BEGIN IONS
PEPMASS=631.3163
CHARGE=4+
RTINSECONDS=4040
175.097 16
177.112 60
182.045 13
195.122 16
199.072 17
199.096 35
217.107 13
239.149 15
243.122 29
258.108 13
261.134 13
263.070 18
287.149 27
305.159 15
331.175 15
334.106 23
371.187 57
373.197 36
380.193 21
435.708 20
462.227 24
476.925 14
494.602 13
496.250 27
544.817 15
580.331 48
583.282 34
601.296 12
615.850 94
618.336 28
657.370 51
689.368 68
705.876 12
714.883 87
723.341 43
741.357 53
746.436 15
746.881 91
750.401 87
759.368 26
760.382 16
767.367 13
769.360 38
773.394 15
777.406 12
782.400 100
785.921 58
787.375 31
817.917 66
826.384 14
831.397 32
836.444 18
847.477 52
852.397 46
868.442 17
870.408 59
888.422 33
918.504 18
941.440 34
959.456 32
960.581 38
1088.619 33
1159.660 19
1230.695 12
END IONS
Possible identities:
1. EDLRSWTAADM[+15.9949]AAQITKRKWE (0.99)
Modifications: oxidation on M11; Precursor error: -0.9 ppm; Backbone bonds with an ion: 12 of 20; Order not fixed by the main ion series: E1-S5, Q14-I15, R18-E21
Identified fragments: 782.400 y13 2+, 615.850 y10 2+, 746.881 y12 2+, 714.883 y12-CH4SO 2+, 750.401 y13-CH4SO 2+, 689.368 y11 2+, 817.917 y14 2+, 870.408 b7-H2O, 785.921 y14-CH4SO 2+, 847.477 y6, 657.370 y11-CH4SO 2+, 580.331 y9 2+, 769.360 b6-H2O, 583.282 b5-H2O, 941.440 b8-H2O, 1088.619 y8, 888.422 b7, 959.456 b8, 787.375 b6, 618.336 y4, 496.250 b4-H2O, 334.106 internal ADM[+15.9949], 435.708 b7-H2O 2+, 1159.660 y9, 263.070 internal DM[+15.9949], 836.444 y15-CH4SO 2+, 868.442 y15 2+, 746.436 y5, 773.394 y13-H2O 2+, 544.817 y8 2+, 258.108 internal AAD, 1230.695 y10, 601.296 b5

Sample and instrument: The sample comes from Homo sapiens. Recorded for this sample: material: EBV-transformed B cell line, HLA-DQ peptidome. No protease step here; the peptides were measured undigested. MS2 spectra: HCD, acquired on Q Exactive.